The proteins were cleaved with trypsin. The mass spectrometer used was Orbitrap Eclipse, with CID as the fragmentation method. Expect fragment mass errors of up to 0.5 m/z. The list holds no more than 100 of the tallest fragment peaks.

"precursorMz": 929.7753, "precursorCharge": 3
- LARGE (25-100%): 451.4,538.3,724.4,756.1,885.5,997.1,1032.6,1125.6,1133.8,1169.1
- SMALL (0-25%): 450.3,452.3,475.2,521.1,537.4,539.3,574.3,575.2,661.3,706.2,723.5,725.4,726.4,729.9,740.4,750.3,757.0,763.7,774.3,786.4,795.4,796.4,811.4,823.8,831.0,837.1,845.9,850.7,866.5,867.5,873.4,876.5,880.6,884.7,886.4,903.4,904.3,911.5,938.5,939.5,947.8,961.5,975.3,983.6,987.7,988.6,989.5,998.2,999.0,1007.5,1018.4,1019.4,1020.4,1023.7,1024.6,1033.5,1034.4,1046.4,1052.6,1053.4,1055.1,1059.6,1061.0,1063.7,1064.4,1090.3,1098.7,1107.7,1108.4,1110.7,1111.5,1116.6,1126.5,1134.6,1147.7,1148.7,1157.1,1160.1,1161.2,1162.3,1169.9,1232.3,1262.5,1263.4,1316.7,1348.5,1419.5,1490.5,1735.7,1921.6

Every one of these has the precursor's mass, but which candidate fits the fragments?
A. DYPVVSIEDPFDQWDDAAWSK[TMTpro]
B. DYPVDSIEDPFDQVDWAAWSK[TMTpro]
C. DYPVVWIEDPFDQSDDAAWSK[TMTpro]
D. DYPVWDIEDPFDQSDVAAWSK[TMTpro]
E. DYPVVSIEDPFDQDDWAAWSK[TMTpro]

Final answer: E, DYPVVSIEDPFDQDDWAAWSK[TMTpro].

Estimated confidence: 0.99
Fragment ions: y_1 = 451.4; y_1 iso1 = 452.3; b_4 = 475.2; y_2 = 538.3; y_2 iso1 = 539.3; b_5 = 574.3; b_5 iso1 = 575.2; b_6 = 661.3; y_3 = 724.4; y_3 iso1 = 725.4; b_7 = 774.3; y_4 = 795.4; y_4 iso1 = 796.4; y_5 = 866.5; y_5 iso1 = 867.5; y_12 2+ = 885.5; b_8 = 903.4; b_8 iso1 = 904.3; b_16 2+ = 961.5; b_17 2+ = 997.1; y_14 2+ = 1007.5; b_9 = 1018.4; b_9 iso1 = 1019.4; b_18-H2O 2+ = 1023.7; b_18 2+ = 1032.6; y_6 = 1052.6; y_16-H2O 2+ = 1098.7; y_16 2+ = 1107.7; b_19 2+ = 1125.6; y_17 2+ = 1157.1; b_20-H2O 2+ = 1160.1; b_20 2+ = 1169.1; b_11 = 1262.5; b_11 iso1 = 1263.4; b_15 = 1735.7